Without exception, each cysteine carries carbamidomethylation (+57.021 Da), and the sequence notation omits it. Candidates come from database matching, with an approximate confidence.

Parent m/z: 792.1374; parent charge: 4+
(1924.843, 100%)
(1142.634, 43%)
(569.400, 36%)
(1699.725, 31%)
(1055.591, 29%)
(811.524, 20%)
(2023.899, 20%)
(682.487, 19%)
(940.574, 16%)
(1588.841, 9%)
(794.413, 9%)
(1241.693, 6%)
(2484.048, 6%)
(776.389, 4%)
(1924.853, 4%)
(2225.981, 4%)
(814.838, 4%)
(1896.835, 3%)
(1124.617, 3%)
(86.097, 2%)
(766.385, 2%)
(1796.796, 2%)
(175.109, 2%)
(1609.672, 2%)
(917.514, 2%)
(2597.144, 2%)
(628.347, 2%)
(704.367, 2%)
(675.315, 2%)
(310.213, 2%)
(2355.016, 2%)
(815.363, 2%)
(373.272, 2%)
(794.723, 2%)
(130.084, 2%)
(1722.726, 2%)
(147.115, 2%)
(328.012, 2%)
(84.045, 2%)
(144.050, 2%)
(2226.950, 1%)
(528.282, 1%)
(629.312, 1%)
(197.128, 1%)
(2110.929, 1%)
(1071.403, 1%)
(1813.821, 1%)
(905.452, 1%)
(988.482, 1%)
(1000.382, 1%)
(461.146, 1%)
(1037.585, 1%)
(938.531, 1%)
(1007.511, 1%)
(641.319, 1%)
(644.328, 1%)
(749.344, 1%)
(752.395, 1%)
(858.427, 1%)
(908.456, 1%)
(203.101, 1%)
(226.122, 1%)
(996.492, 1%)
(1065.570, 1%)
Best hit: TTLNQAHCEACRADAPQVSDEELPVLLK
Confidence: weak
Competing matches: TTLNQAHCEACRADAPQVSDEELPVLIK - weak
The I/L forms fit the peaks equally well.
Precursor neutral mass: 3164.520 Da
Peak assignments, assuming the first:
y1 147.12
y5 569.40
y6 682.49
y7 811.52
y8 940.57
y9 1055.59
y10 1142.63
y11 1241.69
y19+++ 704.37
y26+++ 988.48
b2 203.10
b7 766.39
b14++ 814.84
b15 1699.73
b16 1796.80
b17 1924.84
b18 2023.90
b18+++ 675.32
b19 2110.93
b20 2225.98
b21 2355.02
b22 2484.05
b23 2597.14
y1-NH3 130.08
y9-H2O 1037.59
y10-H2O 1124.62
b7-NH3 749.34
a2 175.11
a17 1896.84
internal PV 197.13
internal LPV 310.21
Imm-E-H2O 84.05
Imm-L/I 86.10

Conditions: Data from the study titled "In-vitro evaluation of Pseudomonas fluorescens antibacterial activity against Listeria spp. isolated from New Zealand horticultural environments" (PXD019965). The sample comes from Pseudomonas fluorescens. Sample conditions: material: cells; medium: BHI broth; time: 24 h growth; extract: whole-cell lysate, tryptic digest. Peptides were generated by digestion with trypsin. Instrument | TripleTOF 6600.